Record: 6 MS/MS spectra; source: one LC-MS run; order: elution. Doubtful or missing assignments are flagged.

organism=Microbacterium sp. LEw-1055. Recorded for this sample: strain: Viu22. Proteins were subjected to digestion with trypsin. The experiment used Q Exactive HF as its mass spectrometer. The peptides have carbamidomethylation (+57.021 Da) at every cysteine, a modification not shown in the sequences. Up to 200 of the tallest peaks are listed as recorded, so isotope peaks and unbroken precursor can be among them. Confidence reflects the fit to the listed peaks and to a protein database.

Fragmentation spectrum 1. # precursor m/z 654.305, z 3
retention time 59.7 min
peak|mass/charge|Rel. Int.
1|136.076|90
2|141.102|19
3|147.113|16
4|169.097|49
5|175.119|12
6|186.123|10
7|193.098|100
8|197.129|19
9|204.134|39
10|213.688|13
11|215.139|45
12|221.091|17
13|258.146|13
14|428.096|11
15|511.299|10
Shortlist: {"GYQPALDDEADQFHAVGK": 0.60}
Matched peaks:
| m/z | ion |
|---|---|
| 136.076 | imm. Y |
| 141.102 | internal PA-CO |
| 147.113 | y1 |
| 169.097 | internal PA |
| 186.123 | y2-H2O |
| 193.098 | a2 |
| 204.134 | y2 |
| 221.091 | b2 |
| 511.299 | y5 |

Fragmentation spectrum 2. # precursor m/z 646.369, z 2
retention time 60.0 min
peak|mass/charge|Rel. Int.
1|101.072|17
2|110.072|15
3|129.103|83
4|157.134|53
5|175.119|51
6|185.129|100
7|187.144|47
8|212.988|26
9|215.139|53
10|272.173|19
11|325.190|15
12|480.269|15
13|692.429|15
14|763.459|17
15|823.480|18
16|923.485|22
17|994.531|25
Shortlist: {"IALACALVHAPR": 0.99}
Matched peaks:
| m/z | ion |
|---|---|
| 110.072 | imm. H |
| 157.134 | a2 |
| 175.119 | y1 |
| 185.129 | b2 |
| 272.173 | y2 |
| 480.269 | y4 |
| 692.429 | y6 |
| 763.459 | y7 |
| 923.485 | y8 |
| 994.531 | y9 |

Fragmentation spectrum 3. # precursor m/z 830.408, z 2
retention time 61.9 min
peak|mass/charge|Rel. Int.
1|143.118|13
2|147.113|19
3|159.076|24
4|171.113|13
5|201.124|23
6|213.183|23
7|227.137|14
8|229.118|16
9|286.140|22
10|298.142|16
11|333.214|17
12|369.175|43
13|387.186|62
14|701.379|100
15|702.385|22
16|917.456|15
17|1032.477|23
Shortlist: {"TGIDLQDTDPAEASVK": 0.90}
Matched peaks:
| m/z | ion |
|---|---|
| 143.118 | internal GI-CO |
| 147.113 | y1 |
| 159.076 | b2 |
| 171.113 | internal GI |
| 201.124 | internal ID-CO |
| 229.118 | internal ID |
| 286.140 | internal GID |
| 298.142 | internal PAE |
| 333.214 | y3 |
| 369.175 | b4-H2O |
| 387.186 | b4 |
| 701.379 | y7 |
| 702.385 | y7 iso1 |
| 917.456 | y9 |
| 1032.477 | y10 |

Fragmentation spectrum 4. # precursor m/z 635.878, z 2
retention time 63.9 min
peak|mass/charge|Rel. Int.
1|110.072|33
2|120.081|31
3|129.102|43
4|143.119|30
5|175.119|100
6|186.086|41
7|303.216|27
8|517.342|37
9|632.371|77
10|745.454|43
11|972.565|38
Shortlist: {"GAGLNLIDTIKR": 0.99}
Matched peaks:
| m/z | ion |
|---|---|
| 175.119 | y1 |
| 186.086 | b3 |
| 303.216 | y2 |
| 517.342 | y4 |
| 632.371 | y5 |
| 745.454 | y6 |
| 972.565 | y8 |

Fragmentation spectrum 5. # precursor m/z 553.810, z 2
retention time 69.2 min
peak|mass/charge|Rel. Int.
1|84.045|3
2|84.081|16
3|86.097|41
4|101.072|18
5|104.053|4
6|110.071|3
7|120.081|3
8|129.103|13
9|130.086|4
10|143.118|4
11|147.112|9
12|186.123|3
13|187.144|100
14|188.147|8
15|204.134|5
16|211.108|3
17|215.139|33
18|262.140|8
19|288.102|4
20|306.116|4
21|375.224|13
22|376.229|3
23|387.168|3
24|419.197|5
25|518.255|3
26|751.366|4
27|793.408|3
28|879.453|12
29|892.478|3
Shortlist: {"TLVSSMIIDK": 0.99}
Matched peaks:
| m/z | ion |
|---|---|
| 84.081 | imm. K-NH3 |
| 86.097 | imm. L/I |
| 104.053 | imm. M |
| 129.103 | y1-H2O |
| 130.086 | y1-NH3 |
| 147.112 | y1 |
| 187.144 | a2 |
| 188.147 | a2 iso1 |
| 215.139 | b2 |
| 262.140 | y2 |
| 375.224 | y3 |
| 376.229 | y3 iso1 |
| 419.197 | internal SSMI |
| 793.408 | y7 |
| 892.478 | y8 |

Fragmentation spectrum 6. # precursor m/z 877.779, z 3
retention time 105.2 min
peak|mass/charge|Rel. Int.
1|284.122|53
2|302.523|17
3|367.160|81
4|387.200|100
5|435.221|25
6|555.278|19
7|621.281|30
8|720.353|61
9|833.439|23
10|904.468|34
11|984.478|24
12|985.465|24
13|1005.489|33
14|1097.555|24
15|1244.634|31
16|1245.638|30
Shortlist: {"EVIHGVSFDIFPGETVAIVGESGSGK": 0.90}
Matched peaks:
| m/z | ion |
|---|---|
| 284.122 | internal PGE |
| 435.221 | y5 |
| 555.278 | internal PGETVA |
| 621.281 | y7 |
| 720.353 | y8 |
| 833.439 | y9 |
| 904.468 | y10 |
| 984.478 | b9 |
| 1097.555 | b10 |
| 1244.634 | b11 |
| 1245.638 | b11 iso1 |